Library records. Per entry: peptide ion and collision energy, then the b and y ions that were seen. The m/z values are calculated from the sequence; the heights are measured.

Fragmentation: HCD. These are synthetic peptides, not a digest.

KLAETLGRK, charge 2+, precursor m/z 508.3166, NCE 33
774.45(100.00) <y(7)> / 887.53(61.95) <y(8)> / 444.27(26.56) <y(8)++> / 147.11(25.32) <y(1)> / 703.41(23.97) <y(6)> / 574.37(20.60) <y(5)> / 242.19(7.41) <b(2)> / 473.32(4.50) <y(4)>

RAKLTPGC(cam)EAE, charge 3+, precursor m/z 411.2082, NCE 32
148.06(100.00) <y(1)> / 442.74(35.84) <b(8)++> / 507.26(19.47) <b(9)++> / 570.37(17.65) <b(5)> / 362.73(8.76) <b(7)++> / 469.32(8.11) <b(4)> / 724.45(8.10) <b(7)> / 219.10(7.70) <y(2)> / 285.69(5.29) <b(5)++> / 228.15(5.27) <b(2)>

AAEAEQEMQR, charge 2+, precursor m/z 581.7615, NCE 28
891.40(100.00) <y(7)> / 820.36(82.37) <y(6)> / 691.32(74.80) <y(5)> / 143.08(72.36) <b(2)> / 272.12(57.28) <b(3)> / 563.26(46.92) <y(4)> / 1020.44(39.87) <y(8)> / 434.22(33.18) <y(3)> / 303.18(24.69) <y(2)> / 343.16(23.14) <b(4)>
175.12(20.73) <y(1)> / 510.72(17.03) <y(8)++> / 472.20(12.40) <b(5)> / 546.24(12.01) <y(9)++> / 729.30(6.00) <b(7)> / 446.20(5.57) <y(7)++> / 346.16(5.16) <y(5)++> / 600.26(4.99) <b(6)> / 410.68(4.00) <y(6)++> / 860.35(2.50) <b(8)>
988.40(1.83) <b(9)> / 1091.48(1.79) <y(9)>

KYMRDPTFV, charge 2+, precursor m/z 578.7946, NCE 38
1028.49(100.00) <y(8)> / 865.42(95.28) <y(7)> / 694.33(78.69) <b(5)> / 265.15(45.80) <y(2)> / 118.09(36.63) <y(1)> / 892.43(28.99) <b(7)> / 446.72(20.75) <b(7)++> / 734.38(12.86) <y(6)> / 1039.50(11.87) <b(8)>

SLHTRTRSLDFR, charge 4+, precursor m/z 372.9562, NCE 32
322.19(100.00) <y(2)> / 175.12(75.63) <y(1)> / 430.23(59.77) <y(10)+++> / 201.12(25.63) <b(2)> / 467.93(21.28) <y(11)+++> / 384.55(13.48) <y(9)+++> / 637.33(7.82) <y(5)> / 319.17(5.26) <y(5)++> / 338.18(4.63) <b(3)>

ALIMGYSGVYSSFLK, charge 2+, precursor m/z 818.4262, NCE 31
1207.60(100.00) <y(11)> / 298.21(79.83) <b(3)> / 185.13(71.78) <b(2)> / 1338.64(68.41) <y(12)> / 987.51(56.05) <y(9)> / 900.48(36.62) <y(8)> / 744.39(30.88) <y(6)> / 1150.58(27.73) <y(10)> / 581.33(18.63) <y(5)> / 494.30(12.26) <y(4)>
1451.72(8.22) <y(13)> / 147.11(7.60) <y(1)> / 407.27(7.47) <y(3)> / 843.46(7.28) <y(7)> / 260.20(6.81) <y(2)> / 486.27(6.30) <b(5)> / 429.25(4.01) <b(4)> / 669.82(3.30) <y(12)++> / 649.34(3.23) <b(6)> / 726.37(2.51) <y(13)++>
892.46(1.43) <b(9)> / 736.37(1.25) <b(7)> / 575.79(1.19) <y(10)++> / 793.39(0.94) <b(8)>

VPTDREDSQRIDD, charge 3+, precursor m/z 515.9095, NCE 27
723.83(100.00) <y(12)++> / 675.30(48.79) <y(11)++> / 624.78(4.61) <y(10)++> / 197.13(3.73) <b(2)> / 733.35(2.75) <y(6)> / 567.26(2.02) <y(9)++> / 134.04(1.26) <y(1)> / 407.19(0.82) <b(7)++> / 706.84(0.81) <b(12)++> / 649.33(0.80) <b(11)++>
249.07(0.78) <y(2)> / 518.26(0.64) <y(4)> / 646.32(0.42) <y(5)>

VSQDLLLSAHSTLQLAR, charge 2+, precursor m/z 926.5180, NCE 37
1083.59(100.00) <y(10)> / 1196.67(82.32) <y(11)> / 1309.76(47.07) <y(12)> / 788.46(39.53) <y(7)> / 925.52(39.26) <y(8)> / 996.56(28.34) <y(9)> / 430.19(27.69) <b(4)> / 175.12(23.83) <y(1)> / 543.28(17.37) <b(5)> / 542.30(11.56) <y(10)++>
487.30(10.57) <y(4)> / 187.11(10.31) <b(2)> / 1537.87(9.85) <y(14)>

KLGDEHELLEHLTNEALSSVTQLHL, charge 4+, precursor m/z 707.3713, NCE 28
915.46(100.00) <b(16)++> / 611.35(42.80) <y(5)> / 610.64(41.94) <b(16)+++> / 586.96(40.33) <b(15)+++> / 879.94(37.11) <b(15)++> / 884.48(36.47) <y(8)> / 707.87(26.42) <b(12)++> / 797.45(22.08) <y(7)> / 972.00(19.68) <b(17)++> / 710.42(15.87) <y(6)>
706.87(14.50) <y(13)++> / 269.16(13.40) <y(2)> / 997.57(8.10) <y(9)> / 382.24(7.07) <y(3)> / 510.30(6.63) <y(4)> / 677.34(6.57) <b(18)+++> / 815.42(5.40) <b(14)++> / 648.33(5.03) <b(17)+++> / 132.10(4.88) <y(1)> / 651.33(4.51) <b(11)++>
543.95(4.18) <b(14)+++> / 442.75(4.14) <y(8)++> / 1015.51(3.96) <b(18)++> / 758.39(3.84) <b(13)++> / 1059.03(3.70) <b(19)++> / 405.19(3.44) <b(7)++> / 505.93(2.95) <b(13)+++> / 773.06(2.91) <b(21)+++> / 306.18(2.67) <y(5)++> / 414.23(2.17) <b(4)>
518.28(2.06) <b(9)++> / 461.74(1.89) <b(8)++> / 355.71(1.54) <y(6)++>

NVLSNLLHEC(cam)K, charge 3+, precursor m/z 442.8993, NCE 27
557.29(100.00) <y(9)++> / 500.75(66.50) <y(8)++> / 573.24(31.30) <y(4)> / 686.33(23.29) <y(5)> / 214.12(23.18) <b(2)> / 457.23(17.33) <y(7)++> / 307.14(15.89) <y(2)> / 913.46(11.27) <y(7)> / 1000.49(9.92) <y(8)> / 799.41(8.85) <y(6)>
436.19(7.97) <y(3)> / 147.11(5.01) <y(1)> / 606.82(4.56) <y(10)++> / 287.13(4.18) <y(4)++> / 400.21(3.16) <y(6)++> / 327.20(2.94) <b(3)> / 343.67(2.56) <y(5)++> / 641.36(0.70) <b(6)>

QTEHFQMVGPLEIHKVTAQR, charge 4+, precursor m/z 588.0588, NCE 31
674.89(100.00) <y(12)++> / 646.38(36.11) <y(11)++> / 724.42(28.71) <y(13)++> / 839.48(23.00) <y(7)> / 574.33(21.06) <y(5)> / 702.43(17.92) <y(6)> / 789.94(15.08) <y(14)++> / 420.25(14.81) <y(7)++> / 597.85(14.61) <y(10)++> / 431.25(12.98) <y(11)+++>
475.26(12.65) <y(4)> / 643.28(11.51) <b(5)> / 902.38(8.39) <b(7)> / 771.34(7.64) <b(6)> / 952.57(7.63) <y(8)> / 386.17(7.46) <b(6)++> / 541.31(7.03) <y(9)++> / 450.26(6.34) <y(12)+++> / 1081.61(6.02) <y(9)> / 476.79(5.30) <y(8)++>
175.12(5.15) <y(1)> / 374.21(3.47) <y(3)> / 351.72(2.83) <y(6)++> / 927.51(2.63) <y(16)++> / 741.06(2.18) <y(19)+++> / 699.33(2.01) <b(12)++>

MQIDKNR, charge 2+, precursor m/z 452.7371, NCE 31
645.37(100.00) <y(5)> / 260.11(47.88) <b(2)> / 532.28(37.21) <y(4)> / 175.12(22.91) <y(1)> / 417.26(19.96) <y(3)> / 773.43(17.96) <y(6)> / 387.22(16.83) <y(6)++> / 323.19(7.73) <y(5)++> / 289.16(3.93) <y(2)> / 373.19(3.42) <b(3)>
488.22(2.91) <b(4)>